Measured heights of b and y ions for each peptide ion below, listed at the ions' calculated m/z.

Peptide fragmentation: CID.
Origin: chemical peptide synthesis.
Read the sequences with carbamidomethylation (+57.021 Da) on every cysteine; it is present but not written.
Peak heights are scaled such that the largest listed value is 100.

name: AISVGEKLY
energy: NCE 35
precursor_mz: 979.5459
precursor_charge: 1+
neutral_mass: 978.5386
MZ: [295.165, 371.229, 423.260, 428.250, 552.303, 557.293, 609.324, 685.388, 708.393, 795.425, 798.472, 908.509]
intensity: [1, 2, 7, 4, 2, 9, 7, 14, 8, 17, 100, 1]
annotation: ["y2", "b4", "y3", "b5", "y4", "b6", "y5", "b7", "y6", "y7", "b8", "y8"]

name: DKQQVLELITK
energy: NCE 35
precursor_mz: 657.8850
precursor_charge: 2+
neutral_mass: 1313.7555
MZ: [244.129, 248.160, 300.161, 302.189, 358.731, 361.245, 372.188, 408.265, 421.224, 472.295, 474.329, 477.766, 500.246, 534.308, 536.324, 584.832, 599.315, 600.372, 603.371, 712.399, 716.455, 815.524, 841.441, 943.582, 954.525, 1067.609, 1071.641, 1168.657]
intensity: [16, 22, 1, 1, 1, 12, 20, 1, 1, 1, 42, 2, 6, 1, 5, 4, 17, 100, 36, 15, 84, 57, 18, 81, 17, 35, 88, 12]
annotation: ["b2", "y2", "b5²⁺", "y5²⁺", "y6²⁺", "y3", "b3", "y7²⁺", "b7²⁺", "y8²⁺", "y4", "b8²⁺", "b4", "b9²⁺", "y9²⁺", "b10²⁺", "b5", "y10²⁺", "y5", "b6", "y6", "y7", "b7", "y8", "b8", "b9", "y9", "b10"]

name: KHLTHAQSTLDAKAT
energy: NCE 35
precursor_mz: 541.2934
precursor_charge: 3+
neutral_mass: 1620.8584
MZ: [191.103, 195.621, 253.134, 266.161, 309.180, 309.676, 319.198, 344.698, 360.200, 379.245, 390.235, 403.716, 408.727, 452.243, 467.746, 480.293, 502.767, 503.264, 505.262, 559.309, 616.823, 617.352, 618.346, 622.318, 652.341, 678.859, 688.389, 716.389, 719.393, 747.389, 751.907, 806.425, 816.448, 903.480, 934.484, 1004.527, 1005.521, 1117.611, 1142.580, 1232.638, 1243.628, 1303.675, 1356.712]
intensity: [2, 1, 1, 1, 1, 1, 1, 4, 1, 2, 14, 1, 8, 3, 1, 2, 5, 3, 6, 5, 44, 44, 6, 5, 34, 11, 9, 14, 3, 100, 5, 7, 1, 1, 1, 1, 1, 1, 1, 1, 1, 1, 1]
annotation: ["y2", "y4²⁺", "y5²⁺", "b2", "b5²⁺", "y6²⁺", "y3", "b6²⁺", "y7²⁺", "b3", "y4", "y8²⁺", "b7²⁺", "b8²⁺", "y9²⁺", "b4", "b9²⁺", "y10²⁺", "y5", "b10²⁺", "b11²⁺", "b5", "y6", "y12²⁺", "b12²⁺", "y13²⁺", "b6", "b13²⁺", "y7", "y14²⁺", "b14²⁺", "y8", "b7", "b8", "y9", "b9", "y10", "b10", "y11", "b11", "y12", "b12", "y13"]

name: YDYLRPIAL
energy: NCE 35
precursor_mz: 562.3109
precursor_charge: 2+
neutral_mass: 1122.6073
MZ: [203.139, 279.098, 316.223, 356.177, 404.703, 413.276, 423.266, 442.161, 461.245, 480.779, 496.764, 555.245, 569.377, 682.461, 711.346, 808.399, 845.524, 921.483, 960.551, 992.520]
intensity: [10, 28, 1, 1, 1, 36, 4, 24, 5, 1, 100, 2, 40, 34, 48, 1, 62, 30, 6, 20]
annotation: ["y2", "b2", "y3", "b5²⁺", "b6²⁺", "y4", "y7²⁺", "b3", "b7²⁺", "y8²⁺", "b8²⁺", "b4", "y5", "y6", "b5", "b6", "y7", "b7", "y8", "b8"]

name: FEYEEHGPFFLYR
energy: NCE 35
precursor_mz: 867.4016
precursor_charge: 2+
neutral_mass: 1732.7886
MZ: [277.118, 338.182, 440.182, 450.242, 451.266, 495.204, 518.772, 568.738, 569.224, 583.293, 598.335, 642.272, 647.814, 698.267, 729.346, 745.403, 780.346, 793.867, 835.326, 842.456, 892.347, 899.477, 989.400, 1036.536, 1136.468, 1165.579, 1283.537, 1294.621, 1396.621, 1457.685, 1559.684, 1586.727]
intensity: [5, 4, 4, 1, 5, 1, 10, 1, 4, 2, 9, 1, 4, 4, 63, 3, 2, 4, 40, 36, 16, 100, 1, 62, 5, 23, 8, 5, 7, 5, 6, 1]
annotation: ["b2", "y2", "b3", "y7²⁺", "y3", "b8²⁺", "y8²⁺", "b9²⁺", "b4", "y9²⁺", "y4", "b10²⁺", "y10²⁺", "b5", "y11²⁺", "y5", "b12²⁺", "y12²⁺", "b6", "y6", "b7", "y7", "b8", "y8", "b9", "y9", "b10", "y10", "b11", "y11", "b12", "y12"]

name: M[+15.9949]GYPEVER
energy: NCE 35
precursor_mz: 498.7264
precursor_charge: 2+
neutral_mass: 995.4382
MZ: [175.119, 205.064, 304.162, 315.166, 368.127, 396.698, 403.230, 425.209, 465.180, 532.273, 594.223, 629.325, 693.291, 792.389, 822.334, 849.410]
intensity: [1, 10, 5, 3, 53, 2, 2, 1, 1, 1, 1, 100, 1, 4, 1, 2]
annotation: ["y1", "b2", "y2", "y5²⁺", "b3", "y6²⁺", "y3", "y7²⁺", "b4", "y4", "b5", "y5", "b6", "y6", "b7", "y7"]

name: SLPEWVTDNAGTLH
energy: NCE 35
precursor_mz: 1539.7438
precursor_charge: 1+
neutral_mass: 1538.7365
MZ: [427.219, 427.230, 498.267, 612.310, 613.298, 712.366, 727.337, 813.414, 828.385, 927.453, 928.441, 1042.484, 1113.521, 1113.532, 1170.543, 1242.575, 1271.590, 1339.628, 1384.674, 1452.712]
intensity: [1, 1, 3, 29, 9, 4, 11, 1, 28, 13, 3, 3, 45, 45, 6, 2, 9, 100, 16, 1]
annotation: ["b4", "y4", "y5", "y6", "b5", "b6", "y7", "b7", "y8", "y9", "b8", "b9", "b10", "y10", "b11", "y11", "b12", "y12", "b13", "y13"]

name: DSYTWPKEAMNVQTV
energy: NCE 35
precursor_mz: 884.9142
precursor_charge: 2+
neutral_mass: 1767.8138
MZ: [347.193, 366.130, 446.261, 467.177, 504.227, 510.263, 560.304, 605.266, 651.829, 653.257, 662.287, 691.344, 711.822, 750.309, 762.381, 775.851, 783.885, 826.375, 878.404, 891.424, 1007.447, 1019.519, 1078.484, 1116.572, 1209.525, 1302.651, 1323.567, 1403.699, 1422.636, 1550.694]
intensity: [11, 3, 3, 12, 1, 4, 5, 1, 7, 23, 7, 7, 38, 18, 9, 43, 4, 74, 1, 1, 10, 3, 17, 100, 18, 12, 14, 2, 50, 11]
annotation: ["y3", "b3", "y4", "b4", "b8²⁺", "y9²⁺", "y5", "b10²⁺", "y11²⁺", "b5", "b11²⁺", "y6", "b12²⁺", "b6", "y7", "b13²⁺", "y13²⁺", "b14²⁺", "b7", "y8", "b8", "y9", "b9", "y10", "b10", "y11", "b11", "y12", "b12", "b13"]

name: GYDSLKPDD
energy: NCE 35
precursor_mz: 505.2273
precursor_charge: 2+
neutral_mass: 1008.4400
MZ: [221.092, 249.072, 294.155, 332.669, 336.119, 346.124, 381.195, 395.185, 423.151, 438.709, 474.219, 476.717, 536.235, 587.304, 664.330, 674.336, 761.383, 789.362, 876.410]
intensity: [30, 2, 1, 1, 26, 60, 1, 5, 21, 4, 70, 3, 53, 27, 26, 50, 2, 100, 15]
annotation: ["b2", "y2", "y5²⁺", "b6²⁺", "b3", "y3", "b7²⁺", "y7²⁺", "b4", "b8²⁺", "y4", "y8²⁺", "b5", "y5", "b6", "y6", "b7", "y7", "b8"]

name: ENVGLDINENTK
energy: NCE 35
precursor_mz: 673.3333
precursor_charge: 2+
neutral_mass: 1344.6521
MZ: [244.093, 248.160, 343.161, 362.203, 400.183, 417.204, 491.246, 502.256, 513.267, 551.791, 605.289, 608.812, 628.294, 718.373, 741.378, 833.400, 855.421, 946.484, 984.463, 1003.505, 1098.506, 1102.574, 1199.554, 1216.617]
intensity: [7, 2, 6, 7, 2, 1, 9, 2, 11, 20, 42, 1, 6, 28, 4, 100, 2, 14, 2, 62, 2, 15, 1, 1]
annotation: ["b2", "y2", "b3", "y3", "b4", "y7²⁺", "y4", "y9²⁺", "b5", "y10²⁺", "y5", "y11²⁺", "b6", "y6", "b7", "y7", "b8", "y8", "b9", "y9", "b10", "y10", "b11", "y11"]

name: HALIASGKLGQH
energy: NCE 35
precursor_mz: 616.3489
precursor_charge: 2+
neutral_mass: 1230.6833
MZ: [209.103, 284.135, 320.182, 322.187, 341.157, 399.217, 435.271, 446.274, 454.241, 455.759, 474.785, 506.309, 512.301, 538.814, 547.819, 582.336, 593.341, 639.357, 650.362, 726.389, 778.457, 797.426, 891.541, 910.510, 948.562, 1023.595, 1076.621, 1094.632]
intensity: [37, 1, 1, 29, 7, 2, 46, 1, 12, 4, 1, 28, 6, 7, 63, 5, 17, 23, 5, 45, 12, 100, 7, 69, 4, 84, 39, 11]
annotation: ["b2", "y2", "y6²⁺", "b3", "y3", "y8²⁺", "b4", "b9²⁺", "y4", "y9²⁺", "b10²⁺", "b5", "y10²⁺", "b11²⁺", "y11²⁺", "y5", "b6", "y6", "b7", "y7", "b8", "y8", "b9", "y9", "b10", "y10", "b11", "y11"]

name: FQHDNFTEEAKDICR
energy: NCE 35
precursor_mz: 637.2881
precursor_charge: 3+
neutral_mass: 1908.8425
MZ: [207.100, 276.134, 282.134, 335.150, 346.181, 381.700, 395.169, 413.193, 445.693, 446.221, 448.234, 510.215, 510.743, 528.220, 561.266, 563.261, 610.254, 674.302, 691.356, 691.822, 731.815, 749.336, 762.393, 788.357, 789.331, 817.865, 868.373, 881.894, 890.379, 891.435, 1019.422, 1020.478, 1121.526, 1148.464, 1219.501, 1268.594, 1347.596, 1382.637, 1497.664]
intensity: [1, 8, 1, 1, 2, 5, 3, 5, 1, 3, 7, 1, 1, 4, 3, 14, 4, 1, 11, 11, 3, 22, 5, 2, 4, 100, 1, 1, 2, 4, 2, 2, 1, 2, 2, 1, 1, 1, 1]
annotation: ["b3²⁺", "b2", "y4²⁺", "y2", "y5²⁺", "y6²⁺", "b6²⁺", "b3", "b7²⁺", "y7²⁺", "y3", "b8²⁺", "y8²⁺", "b4", "y9²⁺", "y4", "b10²⁺", "b11²⁺", "y5", "y11²⁺", "b12²⁺", "y12²⁺", "y6", "b13²⁺", "b6", "y13²⁺", "b14²⁺", "y14²⁺", "b7", "y7", "b8", "y8", "y9", "b9", "b10", "y10", "b11", "y11", "y12"]

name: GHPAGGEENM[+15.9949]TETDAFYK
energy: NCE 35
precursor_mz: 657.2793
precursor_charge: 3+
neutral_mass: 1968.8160
MZ: [195.088, 229.126, 239.114, 292.140, 310.176, 322.158, 363.178, 368.156, 372.682, 420.199, 425.178, 437.203, 457.245, 477.220, 487.727, 498.696, 528.282, 549.219, 561.245, 606.263, 613.741, 618.266, 643.309, 682.787, 721.778, 735.306, 744.356, 747.309, 757.297, 775.819, 804.330, 830.831, 849.349, 873.399, 888.375, 912.362, 974.447, 996.384, 1097.432, 1121.482, 1226.474, 1235.525, 1364.568]
intensity: [21, 1, 2, 3, 27, 1, 4, 3, 2, 2, 15, 5, 20, 3, 10, 100, 22, 53, 31, 41, 82, 40, 26, 9, 23, 32, 84, 5, 18, 4, 10, 58, 29, 85, 41, 46, 87, 12, 2, 8, 1, 1, 1]
annotation: ["b2", "y3²⁺", "b6²⁺", "b3", "y2", "y5²⁺", "b4", "b8²⁺", "y6²⁺", "b5", "b9²⁺", "y7²⁺", "y3", "b6", "y8²⁺", "b10²⁺", "y4", "b11²⁺", "y9²⁺", "b7", "b12²⁺", "y10²⁺", "y5", "y11²⁺", "b14²⁺", "b8", "y6", "y12²⁺", "b15²⁺", "y13²⁺", "y14²⁺", "b16²⁺", "b9", "y7", "y16²⁺", "b17²⁺", "y8", "b10", "b11", "y9", "b12", "y10", "y11"]

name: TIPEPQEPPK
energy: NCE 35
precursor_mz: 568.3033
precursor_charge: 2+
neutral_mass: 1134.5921
MZ: [215.139, 244.166, 299.663, 312.192, 341.218, 348.190, 412.711, 441.234, 461.237, 470.261, 517.779, 598.320, 666.346, 695.372, 795.388, 824.415, 892.441, 921.468, 989.494]
intensity: [2, 1, 1, 1, 1, 1, 1, 1, 100, 1, 1, 1, 1, 1, 1, 1, 1, 15, 1]
annotation: ["b2", "y2", "y5²⁺", "b3", "y3", "y6²⁺", "y7²⁺", "b4", "y8²⁺", "y4", "y9²⁺", "y5", "b6", "y6", "b7", "y7", "b8", "y8", "b9"]